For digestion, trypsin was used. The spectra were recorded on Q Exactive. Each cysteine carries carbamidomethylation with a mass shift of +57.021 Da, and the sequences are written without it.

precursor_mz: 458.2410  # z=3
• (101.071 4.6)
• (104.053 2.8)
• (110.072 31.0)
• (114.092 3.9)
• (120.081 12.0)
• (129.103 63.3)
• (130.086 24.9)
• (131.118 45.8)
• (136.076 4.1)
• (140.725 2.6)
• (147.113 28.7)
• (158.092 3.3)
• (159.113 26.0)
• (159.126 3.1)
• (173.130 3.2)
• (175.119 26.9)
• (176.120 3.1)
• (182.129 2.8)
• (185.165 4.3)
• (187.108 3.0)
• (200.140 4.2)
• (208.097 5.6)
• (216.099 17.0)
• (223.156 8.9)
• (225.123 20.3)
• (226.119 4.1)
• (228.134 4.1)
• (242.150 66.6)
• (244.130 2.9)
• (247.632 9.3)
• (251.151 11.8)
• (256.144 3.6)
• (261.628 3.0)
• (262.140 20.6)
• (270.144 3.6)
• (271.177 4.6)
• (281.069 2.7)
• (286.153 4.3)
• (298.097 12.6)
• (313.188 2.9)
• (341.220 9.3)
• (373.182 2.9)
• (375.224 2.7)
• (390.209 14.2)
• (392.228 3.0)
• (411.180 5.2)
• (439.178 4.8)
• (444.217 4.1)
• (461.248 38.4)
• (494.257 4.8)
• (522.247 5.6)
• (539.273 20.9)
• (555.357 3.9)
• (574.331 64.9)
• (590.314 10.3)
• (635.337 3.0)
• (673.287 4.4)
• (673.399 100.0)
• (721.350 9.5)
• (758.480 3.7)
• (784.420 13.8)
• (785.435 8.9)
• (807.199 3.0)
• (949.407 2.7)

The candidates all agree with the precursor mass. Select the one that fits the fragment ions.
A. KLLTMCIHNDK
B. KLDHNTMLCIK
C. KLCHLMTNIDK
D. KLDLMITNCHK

Candidate C. Matched b and y ion counts: 2 for A, 1 for B, 7 for C and 1 for D.

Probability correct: 0.99
Peaks accounted for:
* 104.05 = M immonium
* 110.07 = H immonium
* 129.10 = y1-H2O
* 130.09 = y1-NH3
* 147.11 = y1
* 244.13 = y2-H2O
* 261.63 = b4-NH3²⁺
* 262.14 = y2
* 270.14 = b4²⁺
* 375.22 = y3
* 522.25 = b4-NH3
* 539.27 = b4
* 590.31 = y5
* 635.34 = b5-NH3
* 721.35 = y6